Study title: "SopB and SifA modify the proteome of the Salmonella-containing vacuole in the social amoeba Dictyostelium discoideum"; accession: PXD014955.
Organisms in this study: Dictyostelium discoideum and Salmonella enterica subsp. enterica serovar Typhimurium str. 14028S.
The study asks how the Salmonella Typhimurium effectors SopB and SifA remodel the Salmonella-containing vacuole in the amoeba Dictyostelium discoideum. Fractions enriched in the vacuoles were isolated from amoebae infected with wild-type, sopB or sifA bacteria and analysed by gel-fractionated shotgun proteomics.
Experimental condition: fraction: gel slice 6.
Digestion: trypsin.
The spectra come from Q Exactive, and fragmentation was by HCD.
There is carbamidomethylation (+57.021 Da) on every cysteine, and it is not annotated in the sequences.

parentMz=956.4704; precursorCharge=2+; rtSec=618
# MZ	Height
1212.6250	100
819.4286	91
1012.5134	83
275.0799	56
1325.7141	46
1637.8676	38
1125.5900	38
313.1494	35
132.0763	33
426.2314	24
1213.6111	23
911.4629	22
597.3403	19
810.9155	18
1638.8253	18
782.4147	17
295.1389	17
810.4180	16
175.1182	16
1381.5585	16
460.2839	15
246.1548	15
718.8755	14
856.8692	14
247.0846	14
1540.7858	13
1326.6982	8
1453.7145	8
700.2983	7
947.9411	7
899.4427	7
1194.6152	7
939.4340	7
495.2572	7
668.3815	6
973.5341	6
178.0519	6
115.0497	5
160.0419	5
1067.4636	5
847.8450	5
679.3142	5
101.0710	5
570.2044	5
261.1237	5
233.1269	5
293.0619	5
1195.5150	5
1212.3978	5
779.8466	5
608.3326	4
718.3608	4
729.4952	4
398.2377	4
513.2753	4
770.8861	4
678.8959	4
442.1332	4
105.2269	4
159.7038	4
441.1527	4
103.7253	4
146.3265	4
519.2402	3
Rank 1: NCPSQLSITENAHTLAR
Confidence: 99%
Also possible: none in contention
Molecular formula: C78H130N26O28S
Matched intensity: 76%
Organism: Dictyostelium discoideum
Neutral mass: 1910.926 Da
Explained peaks:
101.0710 → immonium Q
175.1182 → y1+
246.1548 → y2+
247.0846 → a2+
275.0799 → b2+
295.1389 → internal PSQ-H2O
313.1494 → internal PSQ
426.2314 → internal PSQL
441.1527 → b4-H2O+
442.1332 → b4-NH3+
460.2839 → y4+
570.2044 → b5-NH3+
597.3403 → y5+
668.3815 → y6+
700.2983 → b6+
718.8755 → y13-NH3++
782.4147 → y7+
810.4180 → y15-H2O++
810.9155 → y15-NH3++
819.4286 → y15++
899.4427 → y16++
911.4629 → y8+
947.9411 → precursor-NH3++
1012.5134 → y9+
1125.5900 → y10+
1194.6152 → y11-H2O+
1212.6250 → y11+
1325.7141 → y12+
1540.7858 → y14+
1637.8676 → y15+